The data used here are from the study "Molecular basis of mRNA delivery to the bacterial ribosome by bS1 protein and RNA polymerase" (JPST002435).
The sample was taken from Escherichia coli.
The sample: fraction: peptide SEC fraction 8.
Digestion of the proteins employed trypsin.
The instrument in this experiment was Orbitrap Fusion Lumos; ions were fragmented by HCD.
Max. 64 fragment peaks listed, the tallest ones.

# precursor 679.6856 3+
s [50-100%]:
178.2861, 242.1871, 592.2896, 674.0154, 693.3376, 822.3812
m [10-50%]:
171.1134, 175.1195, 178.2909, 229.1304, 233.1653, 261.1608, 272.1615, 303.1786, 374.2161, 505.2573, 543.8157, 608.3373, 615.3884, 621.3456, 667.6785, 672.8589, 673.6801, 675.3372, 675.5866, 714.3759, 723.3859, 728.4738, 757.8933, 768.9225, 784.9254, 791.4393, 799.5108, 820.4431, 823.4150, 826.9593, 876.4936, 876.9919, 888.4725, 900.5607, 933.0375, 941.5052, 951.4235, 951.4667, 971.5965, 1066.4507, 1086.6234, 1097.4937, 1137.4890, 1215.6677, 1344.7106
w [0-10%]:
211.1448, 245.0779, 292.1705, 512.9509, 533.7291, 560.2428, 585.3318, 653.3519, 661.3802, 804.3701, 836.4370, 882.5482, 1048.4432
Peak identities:
175.1195 y(1)
211.1448 int PL
229.1304 y(2)-17
245.0779 int DE
303.1786 y(3)
374.2161 y(4)
505.2573 y(5)
533.7291 y(10)(2+)
543.8157 b(10)(2+)
560.2428 y(11)-18(2+)
592.2896 y(6)
608.3373 b(11)(2+)
615.3884 b(5)
672.8589 b(12)(2+)
673.6801 p-18(3+)
674.0154 p-17(3+)
693.3376 y(7)
714.3759 b(13)-18(2+)
723.3859 b(13)(2+)
728.4738 b(6)
757.8933 b(14)-18(2+)
799.5108 b(7)
804.3701 y(8)-18
822.3812 y(8)
823.4150 b(15)-18(2+)
882.5482 b(8)-18
900.5607 b(8)
951.4235 y(9)
971.5965 b(9)
1048.4432 y(10)-18
1066.4507 y(10)
1086.6234 b(10)
1137.4890 y(11)
1215.6677 b(11)
1344.7106 b(12)
First choice: KPLYILATADEETSMAGAR 0.99
Mods: none | Molecular formula: C88H145N23O30S | Calculated monoisotopic mass: 2036.0248 Da | Mass error: +5.0 ppm | Bonds covered: 13 of 18 | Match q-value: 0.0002 | Protein match: Acetylornithine deacetylase (argE, Q8X742) | Protein positions: 134-152 | Residues whose order the peaks leave open: K1-I5, G17-A18